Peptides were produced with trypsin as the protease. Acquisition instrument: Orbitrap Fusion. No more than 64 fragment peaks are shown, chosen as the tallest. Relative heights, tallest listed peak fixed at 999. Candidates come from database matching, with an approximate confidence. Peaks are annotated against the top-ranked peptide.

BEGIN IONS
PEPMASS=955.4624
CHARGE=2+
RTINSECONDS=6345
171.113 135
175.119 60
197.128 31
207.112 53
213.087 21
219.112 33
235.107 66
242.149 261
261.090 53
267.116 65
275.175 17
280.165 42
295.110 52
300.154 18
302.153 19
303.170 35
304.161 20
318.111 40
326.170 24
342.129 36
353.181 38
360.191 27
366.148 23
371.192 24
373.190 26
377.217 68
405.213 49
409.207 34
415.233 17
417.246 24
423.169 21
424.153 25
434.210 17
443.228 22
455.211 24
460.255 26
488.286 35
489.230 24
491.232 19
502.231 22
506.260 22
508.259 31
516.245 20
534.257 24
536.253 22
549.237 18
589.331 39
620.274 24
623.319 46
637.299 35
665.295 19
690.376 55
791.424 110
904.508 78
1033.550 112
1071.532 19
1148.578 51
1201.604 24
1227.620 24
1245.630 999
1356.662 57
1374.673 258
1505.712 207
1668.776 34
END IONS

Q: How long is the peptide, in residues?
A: Number of residues: 17.

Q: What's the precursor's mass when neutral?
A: 1908.910 Da, found by subtracting 1.00728 from the m/z and multiplying the difference by 2.

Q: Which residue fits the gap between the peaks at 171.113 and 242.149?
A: The residue matching the gap of 71.036 is alanine (A), residue mass 71.037.

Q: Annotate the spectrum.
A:
- 171.11: b2
- 175.12: y1
- 207.11: AY-CO internal
- 213.09: PD internal
- 235.11: AY internal
- 242.15: b3
- 261.09: ME internal
- 267.12: YM-CO internal
- 295.11: YM internal
- 304.16: y2
- 342.13: EPD internal
- 366.15: AYM internal
- 377.22: a4
- 405.21: b4
- 417.25: y3
- 424.15: YME internal
- 455.21: PDEL internal
- 488.29: y4
- 508.26: a5
- 536.25: b5
- 589.33: y5
- 623.32: y11++
- 637.30: a6
- 665.30: b6
- 690.38: y6
- 791.42: y7
- 904.51: y8
- 1033.55: y9
- 1148.58: y10
- 1227.62: y11-H2O
- 1245.63: y11
- 1356.66: y12-H2O
- 1374.67: y12
- 1505.71: y13
- 1668.78: y14

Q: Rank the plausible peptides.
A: GLAYMEPDELTTTALER
How sure: very strong
Also possible: -

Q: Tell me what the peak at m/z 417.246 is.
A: m/z 417.246 is y3: the last 3 residues (LER), charge 1+.

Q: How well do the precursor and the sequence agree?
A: The deviation from the calculated m/z of 955.4642 is -1.9 ppm.

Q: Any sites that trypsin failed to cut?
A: It has none.